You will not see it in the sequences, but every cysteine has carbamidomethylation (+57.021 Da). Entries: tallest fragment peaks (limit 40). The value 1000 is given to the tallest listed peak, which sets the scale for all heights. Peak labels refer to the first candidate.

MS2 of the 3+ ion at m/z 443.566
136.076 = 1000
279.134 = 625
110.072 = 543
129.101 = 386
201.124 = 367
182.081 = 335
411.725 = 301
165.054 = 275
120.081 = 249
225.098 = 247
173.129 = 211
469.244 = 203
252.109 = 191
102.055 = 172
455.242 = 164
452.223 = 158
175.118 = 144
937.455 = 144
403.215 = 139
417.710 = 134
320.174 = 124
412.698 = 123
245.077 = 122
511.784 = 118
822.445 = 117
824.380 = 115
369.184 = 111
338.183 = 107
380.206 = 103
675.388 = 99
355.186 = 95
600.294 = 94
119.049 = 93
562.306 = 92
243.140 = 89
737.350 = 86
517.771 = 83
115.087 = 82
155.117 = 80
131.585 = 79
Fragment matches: {"182.081": "y1+", "279.134": "y2+", "201.124": "b2+", "338.183": "b3+", "452.223": "b4+", "822.445": "b7+", "411.725": "b7++", "469.244": "b8++", "320.174": "b3-H2O+", "562.306": "b5-H2O+", "675.388": "b6-H2O+", "403.215": "b7-NH3++", "173.129": "a2+", "225.098": "SH internal", "245.077": "ED internal", "252.109": "HN internal", "380.206": "HNK internal", "102.055": "immonium E", "110.072": "immonium H", "136.076": "immonium Y"}
Suggested sequence: ISHNKLEDIPY (99%)
Mods: none; Molecular formula: C60H93N15O19; Monoisotopic mass: 1327.6772 Da; Share of listed intensity explained: 66%; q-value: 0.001; Precursor neutral mass: 1327.676 Da; Specificity: one end was not made by the enzyme; Order taken from the database: I1-S2, K5-E7

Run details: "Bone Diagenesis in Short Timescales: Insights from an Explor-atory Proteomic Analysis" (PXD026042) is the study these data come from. Sample organism: Rattus rattus. Exploratory bottom-up proteomics of rat limb bones to see how post-mortem conditions affect bone protein decay over short forensic timescales. Whole carcasses and excised fleshed limbs were exposed on a plastic surface, and defleshed bones were buried in soil. Samples were retrieved at intervals over 28 weeks, with 0-week controls. Conditions of this sample: material: limb bone; extract: acid-insoluble guanidine hydrochloride extract. Digest: trypsin. The measurements were made on Q Exactive HF.